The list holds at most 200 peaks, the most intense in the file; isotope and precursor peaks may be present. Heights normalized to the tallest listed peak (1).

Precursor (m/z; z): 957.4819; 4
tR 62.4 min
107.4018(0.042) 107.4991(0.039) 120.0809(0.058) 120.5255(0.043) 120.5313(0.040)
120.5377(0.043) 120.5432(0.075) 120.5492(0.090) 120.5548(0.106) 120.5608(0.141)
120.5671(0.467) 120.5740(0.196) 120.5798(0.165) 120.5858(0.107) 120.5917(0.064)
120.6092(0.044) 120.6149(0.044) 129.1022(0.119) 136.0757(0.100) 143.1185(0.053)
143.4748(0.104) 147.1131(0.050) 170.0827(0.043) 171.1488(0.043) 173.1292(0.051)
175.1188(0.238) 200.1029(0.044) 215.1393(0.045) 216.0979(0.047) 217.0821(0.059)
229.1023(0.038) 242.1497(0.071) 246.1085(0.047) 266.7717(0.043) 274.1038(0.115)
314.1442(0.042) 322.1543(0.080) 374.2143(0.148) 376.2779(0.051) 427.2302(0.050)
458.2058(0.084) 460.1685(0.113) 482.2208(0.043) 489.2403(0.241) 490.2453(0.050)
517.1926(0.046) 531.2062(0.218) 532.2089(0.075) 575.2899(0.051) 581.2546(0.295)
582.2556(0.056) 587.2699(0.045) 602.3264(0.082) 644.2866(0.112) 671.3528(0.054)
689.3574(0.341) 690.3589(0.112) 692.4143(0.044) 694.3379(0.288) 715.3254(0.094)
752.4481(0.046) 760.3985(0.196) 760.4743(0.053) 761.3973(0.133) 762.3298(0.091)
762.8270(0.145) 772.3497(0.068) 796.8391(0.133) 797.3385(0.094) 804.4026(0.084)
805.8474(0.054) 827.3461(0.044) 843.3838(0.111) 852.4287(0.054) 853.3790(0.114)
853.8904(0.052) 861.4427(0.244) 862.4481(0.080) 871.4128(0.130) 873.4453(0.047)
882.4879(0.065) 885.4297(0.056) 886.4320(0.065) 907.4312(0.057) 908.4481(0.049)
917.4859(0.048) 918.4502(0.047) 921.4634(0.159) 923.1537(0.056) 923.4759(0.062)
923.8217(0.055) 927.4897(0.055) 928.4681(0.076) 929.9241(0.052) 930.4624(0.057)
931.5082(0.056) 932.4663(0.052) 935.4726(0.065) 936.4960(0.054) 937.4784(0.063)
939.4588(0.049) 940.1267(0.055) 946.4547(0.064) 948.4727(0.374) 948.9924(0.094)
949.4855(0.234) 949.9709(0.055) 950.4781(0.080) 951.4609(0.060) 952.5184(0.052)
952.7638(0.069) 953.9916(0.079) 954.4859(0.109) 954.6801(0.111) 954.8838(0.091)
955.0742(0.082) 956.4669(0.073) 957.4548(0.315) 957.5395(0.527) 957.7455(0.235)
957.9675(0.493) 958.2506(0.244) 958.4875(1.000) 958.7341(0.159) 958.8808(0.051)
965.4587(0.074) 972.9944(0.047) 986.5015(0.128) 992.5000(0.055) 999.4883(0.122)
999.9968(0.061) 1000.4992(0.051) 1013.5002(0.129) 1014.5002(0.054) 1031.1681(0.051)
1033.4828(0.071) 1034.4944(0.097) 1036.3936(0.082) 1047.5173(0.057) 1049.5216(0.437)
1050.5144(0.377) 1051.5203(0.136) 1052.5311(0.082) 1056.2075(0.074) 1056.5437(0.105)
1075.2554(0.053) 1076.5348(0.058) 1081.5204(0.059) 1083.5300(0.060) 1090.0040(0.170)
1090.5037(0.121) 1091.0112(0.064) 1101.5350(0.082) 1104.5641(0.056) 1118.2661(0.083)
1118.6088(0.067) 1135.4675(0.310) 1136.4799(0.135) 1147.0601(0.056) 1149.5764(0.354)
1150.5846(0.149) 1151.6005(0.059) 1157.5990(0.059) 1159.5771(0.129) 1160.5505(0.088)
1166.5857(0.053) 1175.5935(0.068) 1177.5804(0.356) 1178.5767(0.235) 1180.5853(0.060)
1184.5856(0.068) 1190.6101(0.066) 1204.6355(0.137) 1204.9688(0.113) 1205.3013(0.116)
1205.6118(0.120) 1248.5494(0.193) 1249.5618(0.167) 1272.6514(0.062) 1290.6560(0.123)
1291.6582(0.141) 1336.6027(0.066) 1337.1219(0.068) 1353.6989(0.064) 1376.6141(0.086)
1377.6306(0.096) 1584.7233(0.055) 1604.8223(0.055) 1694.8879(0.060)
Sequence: [Carbamidomethyl]-SEADALAQLEVGEDVKGIDIINAQLQTSTASIDAQR (confidence 15%); or SE[Carbamidomethyl]ADALAQLEVGEDVKGIDIINAQLQTSTASIDAQR (confidence 10%); or SEAD[Carbamidomethyl]ALAQLEVGEDVKGIDIINAQLQTSTASIDAQR (confidence 10%); or something unlisted (confidence 65%)
Observed mass: 3825.898 Da
Marked peaks (top candidate): y(1) +R 175.1188, y(3) +AQ 374.2143, y(4) +D 489.2403, y(5) +I 602.3264, y(6) +S 689.3574, y(7) +A 760.3985, y(8) +T 861.4427, y(9) +S 948.4727, y(10) +T 1049.5216, y(11) +Q 1177.5804, y(12) +L 1290.6560, y(18)++ 972.9944, b(2) +[Carbamidomethyl]-SE 274.1038, b(4) +AD 460.1685, b(5) +A 531.2062, b(6) +L 644.2866, b(7) +A 715.3254, b(8) +Q 843.3838, b(11) +LEV 1184.5856, b(15) 1584.7233, b(17)++ +KG 885.4297, b(19)++ +ID 999.4883, y(6)-H2O 671.3528, y(9)-H2O 930.4624, y(11)-H2O 1159.5771, y(11)-NH3 1160.5505, y(12)-H2O 1272.6514, b(20)-NH3++ 1047.5173, a(2) 246.1085, int. NAQ 314.1442, int. INAQ 427.2302, y(4) M+1 490.2453, b(5) M+1 532.2089, y(6) M+1 690.3589, y(7) M+1 761.3973, y(8) M+1 862.4481, b(19)++ M+1 999.9968, b(19)++ M+2 1000.4992, y(11) M+1 1178.5767, y(12) M+1 1291.6582

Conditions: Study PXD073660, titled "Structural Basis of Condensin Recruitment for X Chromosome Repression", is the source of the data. organism=Caenorhabditis elegans. Digestion: trypsin. The peptides were measured on Orbitrap Ascend.